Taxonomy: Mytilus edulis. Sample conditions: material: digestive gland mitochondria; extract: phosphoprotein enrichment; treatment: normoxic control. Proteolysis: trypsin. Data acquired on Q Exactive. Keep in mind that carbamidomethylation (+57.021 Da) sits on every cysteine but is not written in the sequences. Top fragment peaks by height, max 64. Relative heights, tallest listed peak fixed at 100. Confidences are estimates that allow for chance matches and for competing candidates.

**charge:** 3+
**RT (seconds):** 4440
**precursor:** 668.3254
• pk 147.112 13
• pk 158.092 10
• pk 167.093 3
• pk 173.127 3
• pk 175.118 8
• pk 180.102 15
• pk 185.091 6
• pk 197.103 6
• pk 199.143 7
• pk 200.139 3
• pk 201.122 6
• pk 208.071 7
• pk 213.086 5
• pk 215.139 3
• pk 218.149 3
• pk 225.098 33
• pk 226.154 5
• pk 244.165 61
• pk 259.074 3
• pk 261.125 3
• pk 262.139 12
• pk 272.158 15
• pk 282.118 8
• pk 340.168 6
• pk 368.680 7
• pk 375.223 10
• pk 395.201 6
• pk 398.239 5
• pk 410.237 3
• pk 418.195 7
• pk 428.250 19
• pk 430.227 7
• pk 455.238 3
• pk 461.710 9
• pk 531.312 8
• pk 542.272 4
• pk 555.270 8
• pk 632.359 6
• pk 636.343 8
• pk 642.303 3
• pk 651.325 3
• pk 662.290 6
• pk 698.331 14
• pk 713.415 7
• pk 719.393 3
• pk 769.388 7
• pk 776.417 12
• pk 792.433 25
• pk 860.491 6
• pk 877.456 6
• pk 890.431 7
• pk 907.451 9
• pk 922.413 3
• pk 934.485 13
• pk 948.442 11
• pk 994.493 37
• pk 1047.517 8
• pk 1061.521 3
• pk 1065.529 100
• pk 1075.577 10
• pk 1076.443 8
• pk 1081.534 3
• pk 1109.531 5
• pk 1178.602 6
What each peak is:
y1 147.112
y2 262.139
y3 375.223
y5 531.312
y6 632.359
y7 719.393
y8 776.417
y9 877.456
y10 934.485
y11 1081.534
b2 225.098
b3 282.118
b4 395.201
b5 542.272
b6^2+ 340.168
b7^2+ 368.680
b9 922.413
b9^2+ 461.710
y9-18^2+ 430.227
a2 197.103
internal HGIF 455.238
Proposed peptide: SHGIFHGADFGTGSTGVLDK - 99%
Modified residues: none
Elemental formula: C88H131N25O29
Precursor error: -0.0 ppm
Protein match: CPD (MEDL_19224, A0A8S3RAL8)
Position in protein: 882-901